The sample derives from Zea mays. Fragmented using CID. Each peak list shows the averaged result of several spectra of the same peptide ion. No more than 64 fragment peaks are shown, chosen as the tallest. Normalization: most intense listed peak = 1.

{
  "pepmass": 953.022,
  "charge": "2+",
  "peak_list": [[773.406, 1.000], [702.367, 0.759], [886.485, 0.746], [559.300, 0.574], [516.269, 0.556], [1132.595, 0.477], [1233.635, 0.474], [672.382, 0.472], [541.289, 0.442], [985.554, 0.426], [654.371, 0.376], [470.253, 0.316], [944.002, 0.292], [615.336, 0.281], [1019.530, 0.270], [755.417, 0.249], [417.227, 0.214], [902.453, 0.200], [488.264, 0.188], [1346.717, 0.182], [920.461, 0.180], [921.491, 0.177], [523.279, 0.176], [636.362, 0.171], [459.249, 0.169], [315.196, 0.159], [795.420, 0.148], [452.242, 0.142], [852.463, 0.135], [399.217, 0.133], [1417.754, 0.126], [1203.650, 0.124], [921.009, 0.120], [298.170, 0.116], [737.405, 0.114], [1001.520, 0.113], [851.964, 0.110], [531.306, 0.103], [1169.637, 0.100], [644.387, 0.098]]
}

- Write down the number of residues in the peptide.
  A total of 20 residues.

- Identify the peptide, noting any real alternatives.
  TTLTAALTM(+15.99)VLASVGGSAPK, 99%

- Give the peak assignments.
  315.196 (y3 +APK), 459.249 (y5 +GS), 516.269 (y6 +G), 615.336 (y7 +V), 702.367 (y8 +S), 773.406 (y9 +A), 886.485 (y10 +L), 985.554 (y11 +V), 1233.635 (y13 +TM(+15.99)), 1346.717 (y14 +L), 1417.754 (y15 +A), 795.420 (y17(2+) +TA), 851.964 (y18(2+) +L), 417.227 (b4), 488.264 (b5 +A), 559.300 (b6 +A), 672.382 (b7 +L), 920.461 (b9 +TM(+15.99)), 1019.530 (b10 +V), 1203.650 (b12 +LA), 1169.637 (y13-CH4SO), 298.170 (b3-H2O), 399.217 (b4-H2O), 470.253 (b5-H2O), 541.289 (b6-H2O), 654.371 (b7-H2O), 755.417 (b8-H2O), 902.453 (b9-H2O), 1001.520 (b10-H2O), 531.306 (a6), 644.387 (a7), 921.009 (parent-CH4SO(2+)), 944.002 (parent-H2O(2+)), 852.463 (y18(2+) M+1)